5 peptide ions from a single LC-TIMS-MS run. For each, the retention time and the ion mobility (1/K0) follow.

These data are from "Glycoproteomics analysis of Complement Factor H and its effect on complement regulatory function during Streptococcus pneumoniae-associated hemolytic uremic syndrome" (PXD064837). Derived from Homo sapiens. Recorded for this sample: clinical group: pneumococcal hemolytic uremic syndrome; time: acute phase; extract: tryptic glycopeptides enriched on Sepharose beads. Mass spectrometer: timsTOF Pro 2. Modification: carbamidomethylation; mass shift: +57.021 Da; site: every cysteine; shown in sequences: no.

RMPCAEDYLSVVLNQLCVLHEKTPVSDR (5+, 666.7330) RT 20.9 min; 1/K0 = 0.925
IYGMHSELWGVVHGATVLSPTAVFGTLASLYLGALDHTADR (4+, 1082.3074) RT 26.7 min; 1/K0 = 1.294
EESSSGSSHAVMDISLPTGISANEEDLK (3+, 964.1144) RT 14.8 min; 1/K0 = 1.033
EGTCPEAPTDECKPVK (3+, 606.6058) RT 5.9 min; 1/K0 = 0.828
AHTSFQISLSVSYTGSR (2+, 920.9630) RT 14.0 min; 1/K0 = 1.120